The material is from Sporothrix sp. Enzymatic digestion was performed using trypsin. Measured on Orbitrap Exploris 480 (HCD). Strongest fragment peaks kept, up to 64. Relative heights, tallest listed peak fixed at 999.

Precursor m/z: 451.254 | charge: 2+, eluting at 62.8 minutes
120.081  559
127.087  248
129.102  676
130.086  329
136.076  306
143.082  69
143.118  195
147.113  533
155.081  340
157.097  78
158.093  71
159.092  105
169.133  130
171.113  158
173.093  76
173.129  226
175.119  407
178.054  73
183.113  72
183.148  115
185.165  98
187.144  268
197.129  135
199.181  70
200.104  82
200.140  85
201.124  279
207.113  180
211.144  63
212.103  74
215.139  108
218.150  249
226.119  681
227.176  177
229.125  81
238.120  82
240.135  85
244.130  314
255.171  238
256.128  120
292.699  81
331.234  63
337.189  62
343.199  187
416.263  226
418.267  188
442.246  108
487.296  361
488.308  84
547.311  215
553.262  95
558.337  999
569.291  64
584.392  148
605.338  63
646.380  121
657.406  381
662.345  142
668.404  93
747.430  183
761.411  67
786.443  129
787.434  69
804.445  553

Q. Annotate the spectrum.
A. 129.102 y1-H2O; 804.445 y8; 147.113 y1; 155.081 b2; 130.086 y1-NH3; 201.124 y2-NH3; 218.150 y2; 127.087 a2; 547.311 y5; 418.267 y4; 747.430 y7; 786.443 y8-H2O; 646.380 y6; 256.128 b3; 442.246 parent-H2O++; 553.262 b6-H2O; 200.140 y2-H2O; 238.120 b3-H2O; 331.234 y3; 337.189 b4-H2O

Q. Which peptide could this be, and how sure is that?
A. {"PGTVESLAK": "99%"}

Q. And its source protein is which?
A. Translocase of outer mitochondrial membrane (TOM40, A0ABP0AQA9, Sporothrix eucalyptigena), residues 40 to 48; the same sequence is also encoded elsewhere (other genes: 1).